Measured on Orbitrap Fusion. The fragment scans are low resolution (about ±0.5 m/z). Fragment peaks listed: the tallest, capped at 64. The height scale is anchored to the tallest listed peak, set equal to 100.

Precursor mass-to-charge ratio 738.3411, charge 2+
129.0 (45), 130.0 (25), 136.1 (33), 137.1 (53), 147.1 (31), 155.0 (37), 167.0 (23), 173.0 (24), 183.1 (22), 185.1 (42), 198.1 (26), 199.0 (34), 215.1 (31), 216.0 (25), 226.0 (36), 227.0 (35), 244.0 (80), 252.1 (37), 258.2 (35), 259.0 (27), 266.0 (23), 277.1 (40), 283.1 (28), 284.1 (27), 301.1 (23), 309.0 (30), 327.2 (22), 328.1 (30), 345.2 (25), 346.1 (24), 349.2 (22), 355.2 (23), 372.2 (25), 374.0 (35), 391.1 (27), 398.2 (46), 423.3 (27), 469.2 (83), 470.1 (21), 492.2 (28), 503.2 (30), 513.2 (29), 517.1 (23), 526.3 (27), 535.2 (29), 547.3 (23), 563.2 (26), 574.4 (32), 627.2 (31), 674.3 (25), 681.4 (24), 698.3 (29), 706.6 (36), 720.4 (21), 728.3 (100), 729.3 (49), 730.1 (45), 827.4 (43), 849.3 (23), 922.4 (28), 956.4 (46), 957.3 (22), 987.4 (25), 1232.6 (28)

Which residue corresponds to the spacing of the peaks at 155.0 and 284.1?
Peak-to-peak difference 129.1; matches glutamate (E), residue mass 129.0.

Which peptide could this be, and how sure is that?
QDFEEVTTQNEK[+8.0142] - 99%

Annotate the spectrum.
y6	728.3
b2	244.0
y1-H2O	137.1
y8	956.4
y3	398.2
y7	827.4
y1	155.0
b2-H2O	226.0
b3-NH3	374.0
y5	627.2
b4-NH3	503.2
a8	922.4
y10	1232.6
a4	492.2
y4	526.3
y2	284.1
b3	391.1
y11++	674.3
y2-H2O	266.0
b7	849.3
y8 isotope	957.3

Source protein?
E3 ubiquitin-protein ligase BRE1A (RNF20, Q5VTR2), residues 351 to 362.